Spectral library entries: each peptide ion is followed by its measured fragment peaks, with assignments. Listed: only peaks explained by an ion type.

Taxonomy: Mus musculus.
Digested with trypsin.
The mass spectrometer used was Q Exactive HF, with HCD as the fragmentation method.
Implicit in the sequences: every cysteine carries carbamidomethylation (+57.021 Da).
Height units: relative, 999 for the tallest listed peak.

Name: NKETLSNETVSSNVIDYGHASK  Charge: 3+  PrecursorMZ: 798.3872
129.10; 596 y1-H2O
130.09; 143 y1-NH3
136.08; 110 imm(Y)
147.11; 279 y1
167.09; 235 internal GH-CO
173.13; 126 internal LS-CO
195.09; 362 internal GH
201.12; 101 internal LS
202.08; 287 internal SN
215.14; 108 internal TL
226.12; 336 b2-NH3
234.14; 144 y2
243.14; 237 b2
289.11; 97 internal SSN
305.18; 163 y3
331.12; 95 internal SNE
354.17; 63 b3-H2O
372.18; 198 b3
388.18; 113 internal VSSN
442.24; 148 y4
473.17; 62 internal DYGH
499.26; 296 y5
662.32; 559 y6
673.35; 154 b6
759.34; 119 y7-H2O
777.35; 727 y7
787.39; 110 b7
872.42; 103 y8-H2O
890.43; 999 y8
916.43; 176 b8
989.50; 199 y9
999.47; 285 b9-H2O
1017.48; 198 b9
1103.54; 172 y10
1116.54; 125 b10
1190.57; 142 y11
1260.58; 129 y12-NH3
1277.60; 534 y12
ID confidence: almost certain, 99%

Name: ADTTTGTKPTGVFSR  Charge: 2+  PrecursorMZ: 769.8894
120.08; 30 imm(F)
159.08; 35 a2
175.12; 57 y1
187.07; 46 b2
270.11; 47 b3-H2O
288.12; 89 b3
371.15; 110 b4-H2O
472.20; 50 b5-H2O
525.29; 35 y10²⁺
529.22; 37 b6-H2O
575.81; 63 y11²⁺
626.34; 26 y12²⁺
667.86; 28 y13-H2O²⁺
676.85; 33 y13²⁺
746.38; 39 y7-NH3
763.40; 999 y7
891.49; 191 y8
992.54; 130 y9
1049.56; 260 y10
1150.62; 201 y11
ID confidence: almost certain, 99%

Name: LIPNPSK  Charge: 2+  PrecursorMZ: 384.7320
129.10; 135 y1-H2O
130.09; 109 y1-NH3
147.11; 204 y1
157.10; 22 internal PS-CO
167.08; 77 internal PS-H2O
184.11; 50 internal PN-CO
185.09; 66 internal PS
199.18; 862 a2
212.10; 317 internal PN
216.13; 50 y2-H2O
227.17; 93 b2
234.14; 152 y2
271.65; 126 y5²⁺
299.14; 11 internal NPS
309.15; 14 internal PNP
313.19; 101 y3-H2O
331.20; 999 y3
396.19; 33 internal PNPS
427.23; 24 y4-H2O
428.21; 63 y4-NH3
445.24; 138 y4
524.28; 30 y5-H2O
525.27; 30 y5-NH3
542.29; 552 y5
ID confidence: almost certain, 99%

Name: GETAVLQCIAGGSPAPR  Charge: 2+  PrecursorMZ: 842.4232
175.12; 704 y1
186.09; 162 internal AGG
270.11; 324 b3-H2O
272.17; 636 y2
288.12; 209 b3
313.15; 675 internal GSPA
341.14; 162 b4-H2O
353.18; 190 internal SPAP
359.15; 232 b4
641.33; 322 y7
712.37; 541 y8
985.48; 640 y10
1113.54; 589 y11
1226.63; 999 y12
ID confidence: almost certain, 99%

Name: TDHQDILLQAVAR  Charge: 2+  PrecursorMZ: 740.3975
158.09; 79 y1-NH3
175.12; 690 y1
200.10; 81 internal QA
242.15; 119 internal LQ
246.15; 265 y2
253.09; 267 internal DH
266.12; 160 internal HQ
336.13; 366 b3-H2O
345.22; 128 y3
354.14; 778 b3
381.15; 100 internal DHQ
416.26; 94 y4
482.20; 116 b4
544.32; 402 y5
597.22; 269 b5
632.36; 329 y11²⁺
657.40; 435 y6
692.29; 89 b6-H2O
710.31; 282 b6
770.49; 767 y7
823.39; 92 b7
883.57; 430 y8
998.59; 999 y9
1126.64; 899 y10
ID confidence: almost certain, 99%

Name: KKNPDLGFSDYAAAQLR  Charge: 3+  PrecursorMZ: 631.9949
120.08; 860 imm(F)
129.10; 999 b2²⁺
136.08; 724 imm(Y)
143.12; 108 internal LG-CO
171.11; 83 internal LG
175.12; 589 y1
416.26; 82 y3
487.30; 272 y4
558.34; 532 y5
629.37; 611 y6
753.42; 86 b7
792.43; 139 y7
907.46; 109 y8
994.49; 82 y9
ID confidence: almost certain, 99%